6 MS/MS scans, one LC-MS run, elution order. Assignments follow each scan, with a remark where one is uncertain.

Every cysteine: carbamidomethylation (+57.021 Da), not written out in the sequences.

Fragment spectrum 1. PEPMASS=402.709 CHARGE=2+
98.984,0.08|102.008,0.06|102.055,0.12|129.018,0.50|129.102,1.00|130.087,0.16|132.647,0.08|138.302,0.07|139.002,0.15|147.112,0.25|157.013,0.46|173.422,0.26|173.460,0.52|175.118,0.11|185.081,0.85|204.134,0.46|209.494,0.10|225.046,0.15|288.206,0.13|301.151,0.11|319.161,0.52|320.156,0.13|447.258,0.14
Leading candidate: IEDKDGK [80%]; anything else [20%]
Precursor neutral mass: 803.403 Da
Fragment ions: 102.055 is immonium E, 129.102 is y1-H2O+, 130.087 is y1-NH3+, 147.112 is y1+, 204.134 is y2+, 301.151 is y3-H2O+, 319.161 is y3+, 447.258 is y4+

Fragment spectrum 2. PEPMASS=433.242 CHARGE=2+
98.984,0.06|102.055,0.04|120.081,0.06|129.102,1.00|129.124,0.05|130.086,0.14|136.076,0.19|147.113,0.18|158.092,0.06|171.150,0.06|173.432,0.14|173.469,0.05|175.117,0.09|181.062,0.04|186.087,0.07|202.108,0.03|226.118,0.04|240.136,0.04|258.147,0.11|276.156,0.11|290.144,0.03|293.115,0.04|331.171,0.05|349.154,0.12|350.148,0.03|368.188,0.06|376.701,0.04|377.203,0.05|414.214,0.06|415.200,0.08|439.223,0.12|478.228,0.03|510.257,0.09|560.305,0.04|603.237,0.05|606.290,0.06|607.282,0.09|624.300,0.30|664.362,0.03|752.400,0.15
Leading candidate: IKNAYEK [98%]
Modified residues: none; Molecular formula: C39H64N10O12; Backbone bonds with an ion: 6 of 6; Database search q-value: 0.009; Protein: Met-10+ like-protein (HMPREF0397_0168, D5RAD3); Precursor neutral mass: 864.469 Da
Fragment ions: 102.055 is immonium E, 129.102 is y1-H2O+, 130.086 is y1-NH3+, 136.076 is immonium Y, 147.113 is y1+, 158.092 is internal NA-CO, 186.087 is internal NA, 258.147 is y2-H2O+, 276.156 is y2+, 293.115 is internal YE, 349.154 is internal NAY, 368.188 is y6-NH3++, 376.701 is y6++, 439.223 is y3+, 510.257 is y4+, 606.290 is y5-H2O+, 624.300 is y5+, 752.400 is y6+

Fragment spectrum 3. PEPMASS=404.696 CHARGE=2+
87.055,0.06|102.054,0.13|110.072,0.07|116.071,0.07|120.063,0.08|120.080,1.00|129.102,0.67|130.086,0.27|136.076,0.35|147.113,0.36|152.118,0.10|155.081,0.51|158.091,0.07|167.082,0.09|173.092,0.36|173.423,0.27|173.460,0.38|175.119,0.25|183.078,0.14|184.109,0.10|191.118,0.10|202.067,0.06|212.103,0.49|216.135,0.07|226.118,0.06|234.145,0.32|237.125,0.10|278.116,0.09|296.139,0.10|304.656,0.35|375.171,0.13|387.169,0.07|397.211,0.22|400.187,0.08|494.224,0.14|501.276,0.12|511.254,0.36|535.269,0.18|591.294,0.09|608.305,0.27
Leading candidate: EAPNYSK [95%]
Modified residues: none; Molecular formula: C35H53N9O13; Backbone bonds with an ion: 5 of 6; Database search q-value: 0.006; Protein: Inosine-5'-monophosphate dehydrogenase (guaB, D5RBF8); Precursor neutral mass: 807.377 Da
Fragment ions: 87.055 is immonium N, 102.054 is a1+, 129.102 is y1-H2O+, 130.086 is y1-NH3+, 136.076 is immonium Y, 147.113 is y1+, 173.092 is a2+, 183.078 is b2-H2O+, 216.135 is y2-H2O+, 234.145 is y2+, 296.139 is y5-NH3++, 304.656 is y5++, 397.211 is y3+, 494.224 is y4-NH3+, 511.254 is y4+, 608.305 is y5+

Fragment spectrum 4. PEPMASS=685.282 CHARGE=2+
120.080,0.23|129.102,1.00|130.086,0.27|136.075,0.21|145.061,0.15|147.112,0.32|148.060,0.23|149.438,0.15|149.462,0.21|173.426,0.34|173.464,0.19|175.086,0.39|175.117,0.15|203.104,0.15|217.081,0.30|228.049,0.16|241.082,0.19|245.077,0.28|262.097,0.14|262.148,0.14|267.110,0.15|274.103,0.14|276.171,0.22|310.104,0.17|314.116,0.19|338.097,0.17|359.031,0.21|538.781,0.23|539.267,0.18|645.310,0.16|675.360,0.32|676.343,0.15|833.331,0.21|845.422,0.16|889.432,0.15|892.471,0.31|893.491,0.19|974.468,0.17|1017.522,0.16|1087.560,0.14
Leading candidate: no peptide assigned
Precursor neutral mass: 1368.549 Da

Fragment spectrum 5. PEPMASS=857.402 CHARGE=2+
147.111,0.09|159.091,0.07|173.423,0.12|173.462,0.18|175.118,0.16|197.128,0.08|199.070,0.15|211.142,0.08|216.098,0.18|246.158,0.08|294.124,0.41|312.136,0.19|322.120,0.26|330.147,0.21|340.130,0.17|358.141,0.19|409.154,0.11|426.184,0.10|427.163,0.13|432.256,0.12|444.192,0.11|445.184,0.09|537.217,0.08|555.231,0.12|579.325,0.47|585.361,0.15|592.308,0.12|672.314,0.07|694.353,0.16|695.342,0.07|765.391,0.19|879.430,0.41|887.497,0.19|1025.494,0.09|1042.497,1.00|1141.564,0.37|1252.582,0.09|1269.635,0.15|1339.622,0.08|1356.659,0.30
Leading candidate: no reliable match
Precursor neutral mass: 1712.789 Da

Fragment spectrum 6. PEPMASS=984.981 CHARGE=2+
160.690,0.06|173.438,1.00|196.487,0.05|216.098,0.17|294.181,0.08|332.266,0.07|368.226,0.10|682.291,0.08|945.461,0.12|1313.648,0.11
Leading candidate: SQVNQVFEELISDADFK [85%]; anything else [15%]
Modified residues: none; Molecular formula: C87H133N21O31; Backbone bonds with an ion: 4 of 16; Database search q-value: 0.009; Protein: site-specific DNA-methyltransferase (adenine-specific) (HMPREF0397_1795, D5RF10); Precursor neutral mass: 1967.947 Da
Fragment ions: 216.098 is b2+, 294.181 is y2+, 682.291 is y6+, 1313.648 is y11+

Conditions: Organism of origin: Fusobacterium nucleatum subsp. nucleatum ATCC 23726. The study maps the RNA landscape of Fusobacterium nucleatum and tests the regulatory sRNA FoxI by proteomics. Total protein or outer membrane fractions were analysed from bacteria carrying an empty vector, a FoxI overexpression plasmid, or a plasmid expressing the mutant FoxI-3C, with a gel region of interest analysed. The sample: strain: ATCC 23726. Proteins were cut into peptides with trypsin. Mass spectrometer: Orbitrap Fusion. Fragmentation method: HCD.